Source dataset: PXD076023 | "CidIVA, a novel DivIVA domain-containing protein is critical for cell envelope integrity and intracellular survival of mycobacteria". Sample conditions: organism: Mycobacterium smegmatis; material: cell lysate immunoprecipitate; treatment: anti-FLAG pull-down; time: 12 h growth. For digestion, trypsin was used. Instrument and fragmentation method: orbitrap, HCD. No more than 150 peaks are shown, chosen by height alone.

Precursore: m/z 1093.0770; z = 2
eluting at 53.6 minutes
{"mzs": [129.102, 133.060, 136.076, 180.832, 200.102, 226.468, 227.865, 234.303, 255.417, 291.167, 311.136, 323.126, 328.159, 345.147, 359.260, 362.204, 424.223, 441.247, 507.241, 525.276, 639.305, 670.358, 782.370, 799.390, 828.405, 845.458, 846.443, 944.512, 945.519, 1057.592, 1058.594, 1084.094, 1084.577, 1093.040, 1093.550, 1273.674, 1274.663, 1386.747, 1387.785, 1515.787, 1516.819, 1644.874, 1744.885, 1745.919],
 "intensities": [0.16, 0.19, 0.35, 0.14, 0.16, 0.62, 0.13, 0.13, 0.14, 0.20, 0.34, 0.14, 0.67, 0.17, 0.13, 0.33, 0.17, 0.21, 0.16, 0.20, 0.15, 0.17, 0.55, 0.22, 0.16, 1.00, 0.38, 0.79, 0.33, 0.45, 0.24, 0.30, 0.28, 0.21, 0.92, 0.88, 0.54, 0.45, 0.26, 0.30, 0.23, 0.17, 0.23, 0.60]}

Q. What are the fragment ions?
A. 291.167 y(3), 362.204 y(4), 845.458 y(10), 944.512 y(11), 1057.592 y(12), 1273.674 y(14), 1386.747 y(15), 1515.787 y(16), 1744.885 y(18), 200.102 b(2), 328.159 b(3), 441.247 b(4), 670.358 b(6), 799.390 b(7), 129.102 y(1)-H2O, 828.405 y(10)-NH3, 311.136 b(3)-NH3, 424.223 b(4)-NH3, 525.276 b(5)-NH3, 782.370 b(7)-NH3, 1084.577 prec-NH3++, 945.519 y(11) isotope, 1058.594 y(12) isotope

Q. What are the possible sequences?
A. QAQITQEISEIVGGANALAGSK
Probability correct: 99%
Alternatives: none

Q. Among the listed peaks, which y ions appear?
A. y3, y4, y10, y11, y12, y14, y15, y16 and y18.

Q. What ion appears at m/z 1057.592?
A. That's y(12) at m/z 1057.592, in other words the last 12 residues (IVGGANALAGSK), charge 1+.

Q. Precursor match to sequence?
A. By calculation the m/z is 1093.0766, which means an error of +0.4 ppm.

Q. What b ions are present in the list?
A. b2, b3, b4, b6 and b7.